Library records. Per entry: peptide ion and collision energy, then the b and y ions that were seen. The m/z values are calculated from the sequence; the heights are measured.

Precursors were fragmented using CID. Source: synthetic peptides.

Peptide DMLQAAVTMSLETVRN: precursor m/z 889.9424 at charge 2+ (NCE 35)
1) 289.162, 14 y2
2) 360.159, 2 b3
3) 388.230, 5 y3
4) 475.242, 1 y8^2
5) 488.217, 2 b4
6) 489.278, 18 y4
7) 559.254, 5 b5
8) 575.300, 1 y10^2
9) 618.321, 22 y5
10) 630.292, 11 b6
11) 646.337, 2 y12^2
12) 710.367, 4 y13^2
13) 729.360, 23 b7
14) 731.405, 13 y6
15) 766.909, 4 y14^2
16) 818.437, 29 y7
17) 823.916, 100 b15^2
18) 830.408, 14 b8
19) 832.429, 10 y15^2
20) 949.477, 16 y8
21) 961.448, 12 b9
22) 1048.480, 11 b10
23) 1050.525, 41 y9
24) 1149.593, 15 y10
25) 1161.564, 5 b11
26) 1220.630, 10 y11
27) 1290.607, 15 b12
28) 1291.667, 13 y12
29) 1391.655, 6 b13
30) 1419.726, 2 y13
31) 1490.723, 12 b14
32) 1532.810, 1 y14
33) 1646.824, 1 b15

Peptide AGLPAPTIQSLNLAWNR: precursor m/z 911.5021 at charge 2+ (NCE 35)
1) 289.162, 3 y2
2) 339.203, 1 b4
3) 410.240, 7 b5
4) 475.241, 13 y3
5) 487.264, 1 y8^2
6) 507.293, 1 b6
7) 546.278, 11 y4
8) 551.294, 1 y9^2
9) 607.836, 1 y10^2
10) 608.340, 4 b7
11) 658.359, 1 y11^2
12) 659.362, 4 y5
13) 706.886, 19 y12^2
14) 721.424, 7 b8
15) 742.404, 2 y13^2
16) 773.405, 10 y6
17) 790.931, 100 y14^2
18) 847.473, 10 y15^2
19) 849.483, 5 b9
20) 886.489, 3 y7
21) 936.515, 1 b10
22) 973.521, 10 y8
23) 1049.599, 4 b11
24) 1101.580, 18 y9
25) 1163.642, 2 b12
26) 1214.664, 3 y10
27) 1276.726, 7 b13
28) 1315.712, 1 y11
29) 1347.763, 5 b14
30) 1412.765, 27 y12
31) 1483.802, 1 y13
32) 1533.842, 4 b15
33) 1580.854, 2 y14
34) 1647.885, 1 b16

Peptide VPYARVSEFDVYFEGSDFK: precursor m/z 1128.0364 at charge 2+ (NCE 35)
1) 360.192, 1 b3
2) 409.208, 5 y3
3) 431.229, 2 b4
4) 496.240, 6 y4
5) 525.274, 1 b9^2
6) 553.262, 21 y5
7) 582.788, 2 b10^2
8) 587.330, 9 b5
9) 603.769, 3 y10^2
10) 632.322, 1 b11^2
11) 677.304, 2 y11^2
12) 682.304, 14 y6
13) 686.398, 6 b6
14) 713.854, 2 b12^2
15) 773.430, 5 b7
16) 785.341, 5 y13^2
17) 787.388, 3 b13^2
18) 829.373, 29 y7
19) 834.875, 6 y14^2
20) 851.909, 10 b14^2
21) 880.420, 6 b15^2
22) 902.473, 28 b8
23) 912.926, 7 y15^2
24) 923.936, 4 b16^2
25) 948.444, 9 y16^2
26) 981.449, 21 b17^2
27) 992.436, 43 y8
28) 1029.976, 7 y17^2
29) 1049.542, 15 b9
30) 1054.984, 13 b18^2
31) 1078.502, 28 y18^2
32) 1091.504, 68 y9
33) 1164.568, 100 b10
34) 1206.531, 10 y10
35) 1263.637, 35 b11
36) 1353.600, 18 y11
37) 1426.700, 44 b12
38) 1482.642, 2 y12
39) 1569.674, 9 y13
40) 1573.769, 33 b13
41) 1668.743, 8 y14
42) 1702.811, 42 b14
43) 1759.833, 7 b15
44) 1824.844, 2 y15
45) 1846.865, 6 b16
46) 1895.881, 1 y16
47) 1961.892, 46 b17

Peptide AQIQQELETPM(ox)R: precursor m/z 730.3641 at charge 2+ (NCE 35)
1) 200.103, 1 b2
2) 313.187, 7 b3
3) 322.154, 1 y2
4) 419.207, 87 y3
5) 441.246, 5 b4
6) 446.216, 1 y7^2
7) 510.245, 1 y8^2
8) 520.255, 100 y4
9) 569.304, 8 b5
10) 574.274, 7 y9^2
11) 630.816, 45 y10^2
12) 649.297, 37 y5
13) 698.347, 34 b6
14) 762.381, 31 y6
15) 811.431, 23 b7
16) 891.424, 21 y7
17) 940.473, 67 b8
18) 1019.483, 27 y8
19) 1041.521, 69 b9
20) 1138.574, 1 b10
21) 1147.541, 24 y9
22) 1260.625, 12 y10
23) 1285.609, 5 b11
24) 1388.684, 1 y11

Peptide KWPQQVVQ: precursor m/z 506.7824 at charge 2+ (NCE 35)
1) 147.076, 11 y1
2) 246.145, 17 y2
3) 315.182, 19 b2
4) 334.679, 1 b5^2
5) 345.213, 5 y3
6) 384.214, 11 b6^2
7) 412.234, 2 b3
8) 433.748, 32 b7^2
9) 473.272, 7 y4
10) 540.293, 5 b4
11) 601.330, 3 y5
12) 668.352, 10 b5
13) 698.383, 42 y6
14) 767.420, 35 b6
15) 866.488, 100 b7
16) 884.462, 1 y7

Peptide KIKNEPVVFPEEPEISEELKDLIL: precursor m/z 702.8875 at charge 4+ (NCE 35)
1) 242.186, 1 b2
2) 245.186, 2 y2
3) 270.501, 1 b7^3
4) 301.200, 1 y5^2
5) 358.270, 1 y3
6) 370.281, 1 b3
7) 405.248, 1 b7^2
8) 422.263, 1 y7^2
9) 427.912, 1 b11^3
10) 454.782, 2 b8^2
11) 473.297, 1 y4
12) 484.324, 1 b4
13) 503.277, 1 b13^3
14) 528.316, 4 b9^2
15) 546.291, 1 b14^3
16) 583.986, 1 b15^3
17) 601.392, 2 y5
18) 641.364, 1 b11^2
19) 651.364, 1 y11^2
20) 656.010, 1 b17^3
21) 705.885, 1 b12^2
22) 710.420, 1 b6
23) 714.476, 1 y6
24) 736.719, 2 b19^3
25) 754.411, 1 b13^2
26) 779.418, 4 b20^3
27) 809.488, 1 b7
28) 817.760, 13 b21^3
29) 828.933, 1 y14^2
30) 843.519, 1 y7
31) 855.455, 43 b22^3
32) 875.475, 2 b15^2
33) 877.459, 1 y15^2
34) 893.149, 100 b23^3
35) 894.149, 59 y23^3
36) 908.556, 1 b8
37) 918.991, 1 b16^2
38) 950.993, 1 y16^2
39) 972.561, 1 y8
40) 983.512, 1 b17^2
41) 1000.527, 1 y17^2
42) 1048.033, 1 b18^2
43) 1050.062, 1 y18^2
44) 1055.625, 1 b9
45) 1059.593, 1 y9
46) 1098.588, 1 y19^2
47) 1104.575, 2 b19^2
48) 1152.678, 1 b10
49) 1163.109, 1 y20^2
50) 1168.623, 1 b20^2
51) 1172.677, 1 y10
52) 1220.131, 1 y21^2
53) 1226.136, 1 b21^2
54) 1281.720, 1 b11
55) 1282.678, 1 b22^2
56) 1284.178, 1 y22^2
57) 1301.720, 1 y11
58) 1339.220, 1 b23^2
59) 1398.773, 1 y12
60) 1527.815, 1 y13
61) 1656.858, 1 y14

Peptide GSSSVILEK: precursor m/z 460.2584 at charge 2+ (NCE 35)
1) 145.061, 13 b2
2) 147.113, 10 y1
3) 232.093, 3 b3
4) 276.155, 20 y2
5) 301.200, 16 y5^2
6) 319.125, 10 b4
7) 344.716, 1 y6^2
8) 388.232, 52 y7^2
9) 389.239, 44 y3
10) 418.193, 28 b5
11) 431.748, 5 y8^2
12) 502.324, 74 y4
13) 531.277, 21 b6
14) 601.392, 47 y5
15) 644.361, 20 b7
16) 688.424, 44 y6
17) 773.404, 22 b8
18) 775.456, 100 y7

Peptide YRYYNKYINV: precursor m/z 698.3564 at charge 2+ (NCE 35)
1) 232.129, 20 y2
2) 318.689, 1 y5^2
3) 320.172, 19 b2
4) 345.213, 11 y3
5) 444.722, 14 b6^2
6) 457.243, 3 y7^2
7) 483.235, 8 b3
8) 508.277, 14 y4
9) 526.253, 49 b7^2
10) 538.774, 1 y8^2
11) 582.795, 100 b8^2
12) 636.372, 10 y5
13) 639.817, 24 b9^2
14) 646.298, 31 b4
15) 750.414, 6 y6
16) 760.341, 47 b5
17) 888.436, 89 b6
18) 913.478, 3 y7
19) 1051.500, 57 b7
20) 1076.541, 8 y8
21) 1164.584, 71 b8
22) 1278.627, 1 b9

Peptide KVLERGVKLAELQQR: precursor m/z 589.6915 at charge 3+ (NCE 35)
1) 175.119, 1 y1
2) 216.122, 1 y3^2
3) 228.171, 2 b2
4) 272.664, 1 y4^2
5) 303.178, 4 y2
6) 337.185, 1 y5^2
7) 341.255, 1 b3
8) 342.214, 1 b6^2
9) 391.748, 3 b7^2
10) 429.246, 3 y7^2
11) 431.236, 17 y3
12) 470.297, 4 b4
13) 493.293, 12 y8^2
14) 544.320, 33 y4
15) 547.856, 37 b10^2
16) 571.338, 4 y10^2
17) 612.377, 13 b11^2
18) 626.398, 3 b5
19) 649.389, 18 y11^2
20) 668.919, 11 b12^2
21) 673.363, 44 y5
22) 683.420, 16 b6
23) 713.910, 9 y12^2
24) 732.948, 11 b13^2
25) 744.400, 83 y6
26) 770.452, 100 y13^2
27) 782.488, 24 b7
28) 796.978, 8 b14^2
29) 819.986, 97 y14^2
30) 857.484, 46 y7
31) 910.583, 11 b8
32) 985.579, 4 y8
33) 1023.667, 1 b9
34) 1084.647, 1 y9
35) 1094.704, 1 b10
36) 1141.669, 2 y10
37) 1223.747, 1 b11
38) 1336.831, 1 b12
39) 1464.890, 1 b13

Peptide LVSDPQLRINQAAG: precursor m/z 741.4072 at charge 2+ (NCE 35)
1) 213.160, 1 b2
2) 218.114, 1 y3
3) 300.192, 1 b3
4) 346.172, 2 y4
5) 365.204, 1 y7^2
6) 415.219, 7 b4
7) 455.261, 1 b8^2
8) 460.215, 6 y5
9) 512.271, 4 b5
10) 534.301, 19 y10^2
11) 573.299, 11 y6
12) 591.815, 6 y11^2
13) 632.854, 20 b11^2
14) 635.331, 28 y12^2
15) 640.330, 5 b6
16) 668.373, 75 b12^2
17) 684.865, 5 y13^2
18) 703.891, 100 b13^2
19) 729.400, 9 y7
20) 753.414, 7 b7
21) 842.484, 5 y8
22) 909.515, 9 b8
23) 970.543, 1 y9
24) 1022.599, 20 b9
25) 1067.596, 28 y10
26) 1136.642, 9 b10
27) 1182.623, 5 y11
28) 1264.701, 3 b11
29) 1269.655, 9 y12
30) 1335.738, 1 b12

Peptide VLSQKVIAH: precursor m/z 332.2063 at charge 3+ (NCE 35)
1) 156.077, 3 y1
2) 170.603, 1 y3^2
3) 213.160, 16 b2
4) 220.137, 2 y4^2
5) 227.114, 1 y2
6) 278.676, 1 b5^2
7) 284.184, 1 y5^2
8) 300.192, 1 b3
9) 340.198, 3 y3
10) 348.214, 1 y6^2
11) 384.753, 1 b7^2
12) 391.730, 100 y7^2
13) 420.271, 1 b8^2
14) 428.250, 1 b4
15) 439.266, 6 y4
16) 448.272, 28 y8^2
17) 556.345, 1 b5
18) 567.361, 1 y5
19) 655.414, 1 b6
20) 695.420, 1 y6

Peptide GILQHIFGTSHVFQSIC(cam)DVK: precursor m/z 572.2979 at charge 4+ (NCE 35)
1) 171.113, 19 b2
2) 181.108, 1 y3^2
3) 246.181, 16 y2
4) 261.123, 5 y4^2
5) 275.161, 2 b5^2
6) 284.197, 18 b3
7) 317.665, 12 y5^2
8) 331.703, 10 b6^2
9) 361.181, 6 y6^2
10) 361.208, 6 y3
11) 405.237, 36 b7^2
12) 411.541, 2 y10^3
13) 412.255, 6 b4
14) 425.210, 10 y7^2
15) 433.748, 5 b8^2
16) 440.552, 6 y11^3
17) 474.234, 4 y12^3
18) 484.272, 3 b9^2
19) 493.242, 7 y13^3
20) 521.239, 72 y4
21) 522.612, 49 b14^3
22) 542.264, 14 y14^3
23) 548.279, 16 y9^2
24) 549.314, 18 b5
25) 551.623, 21 b15^3
26) 589.318, 20 b16^3
27) 596.317, 4 b11^2
28) 616.808, 15 y10^2
29) 625.645, 41 y16^3
30) 634.323, 18 y5
31) 645.851, 10 b12^2
32) 660.324, 32 y11^2
33) 662.398, 75 b6
34) 668.332, 78 y17^3
35) 710.848, 18 y12^2
36) 719.385, 30 b13^2
37) 721.355, 33 y6
38) 739.359, 100 y13^2
39) 743.721, 11 y19^3
40) 783.415, 17 b14^2
41) 809.467, 11 b7
42) 812.893, 47 y14^2
43) 826.931, 50 b15^2
44) 849.413, 4 y7
45) 866.488, 2 b8
46) 869.435, 9 y15^2
47) 883.473, 10 b16^2
48) 967.536, 1 b9
49) 996.482, 7 y8
50) 1001.994, 1 y17^2
51) 1054.568, 1 b10
52) 1058.536, 1 y18^2
53) 1070.536, 1 b19^2
54) 1095.550, 1 y9
55) 1191.627, 1 b11
56) 1232.609, 1 y10
57) 1319.641, 1 y11
58) 1437.764, 1 b13
59) 1624.779, 1 y14

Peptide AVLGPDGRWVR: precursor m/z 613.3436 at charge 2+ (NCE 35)
1) 171.113, 1 b2
2) 175.119, 11 y1
3) 274.187, 5 y2
4) 284.197, 7 b3
5) 337.198, 100 y5^2
6) 341.218, 14 b4
7) 394.712, 3 y6^2
8) 438.271, 5 b5
9) 443.238, 19 y7^2
10) 460.267, 23 y3
11) 471.749, 48 y8^2
12) 476.754, 3 b9^2
13) 526.288, 5 b10^2
14) 528.291, 67 y9^2
15) 553.298, 16 b6
16) 577.825, 15 y10^2
17) 673.389, 80 y5
18) 766.421, 11 b8
19) 788.416, 4 y6
20) 885.469, 5 y7
21) 942.490, 8 y8
22) 952.500, 9 b9
23) 1051.568, 60 b10
24) 1055.574, 3 y9

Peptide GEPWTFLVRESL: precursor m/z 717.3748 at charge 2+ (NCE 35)
1) 219.134, 1 y2
2) 284.124, 2 b3
3) 348.177, 1 y3
4) 358.719, 1 y6^2
5) 432.253, 1 y7^2
6) 470.203, 1 b4
7) 504.278, 19 y4
8) 543.790, 1 b9^2
9) 571.251, 5 b5
10) 603.346, 9 y5
11) 608.311, 1 b10^2
12) 624.343, 100 y10^2
13) 651.828, 20 b11^2
14) 688.864, 1 y11^2
15) 718.320, 1 b6
16) 831.404, 5 b7
17) 863.499, 8 y7
18) 930.472, 11 b8
19) 964.546, 7 y8
20) 1086.573, 5 b9
21) 1150.625, 1 y9
22) 1215.616, 3 b10
23) 1247.678, 2 y10
24) 1302.648, 1 b11